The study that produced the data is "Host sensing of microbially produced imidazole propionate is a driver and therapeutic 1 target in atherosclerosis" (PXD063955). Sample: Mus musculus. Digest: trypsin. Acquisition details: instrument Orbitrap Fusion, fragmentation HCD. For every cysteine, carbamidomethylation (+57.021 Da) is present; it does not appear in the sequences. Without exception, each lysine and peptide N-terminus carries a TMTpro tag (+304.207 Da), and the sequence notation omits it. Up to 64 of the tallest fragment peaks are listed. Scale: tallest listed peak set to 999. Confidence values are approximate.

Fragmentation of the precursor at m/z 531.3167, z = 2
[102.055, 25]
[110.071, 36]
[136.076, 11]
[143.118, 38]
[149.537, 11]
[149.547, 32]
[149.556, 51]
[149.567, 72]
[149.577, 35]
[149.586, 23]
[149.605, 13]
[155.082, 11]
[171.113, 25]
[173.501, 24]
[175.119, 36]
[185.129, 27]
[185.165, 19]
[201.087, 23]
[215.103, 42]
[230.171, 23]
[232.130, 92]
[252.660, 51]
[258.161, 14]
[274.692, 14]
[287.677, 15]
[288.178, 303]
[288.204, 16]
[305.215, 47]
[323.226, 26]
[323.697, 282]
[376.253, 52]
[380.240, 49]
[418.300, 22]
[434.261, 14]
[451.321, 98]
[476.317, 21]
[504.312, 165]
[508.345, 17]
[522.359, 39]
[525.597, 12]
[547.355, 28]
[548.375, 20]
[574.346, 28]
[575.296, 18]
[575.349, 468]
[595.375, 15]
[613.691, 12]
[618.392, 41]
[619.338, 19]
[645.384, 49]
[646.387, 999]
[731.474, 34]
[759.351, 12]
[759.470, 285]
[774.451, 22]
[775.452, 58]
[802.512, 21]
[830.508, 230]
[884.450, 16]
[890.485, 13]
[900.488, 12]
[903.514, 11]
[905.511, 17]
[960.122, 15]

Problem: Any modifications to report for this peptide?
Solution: No modifications to list.

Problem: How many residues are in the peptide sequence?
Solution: Its length is 8 residues.

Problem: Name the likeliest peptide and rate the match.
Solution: AQAALAVN (prob. 0.99)

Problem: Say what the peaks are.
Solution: b4 (646.387) | b3 (575.349) | b5 (759.470) | b6 (830.508) | b2 (504.312) | y2 (232.130) | b1 (376.253) | tag ion (305.215) | y2-NH3 (215.103) | a4 (618.392) | internal AV-CO (143.118) | a5 (731.474) | a3 (547.355) | internal AL (185.129) | internal AV (171.113) | a6 (802.512) | a2 (476.317)

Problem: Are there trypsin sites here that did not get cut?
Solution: No.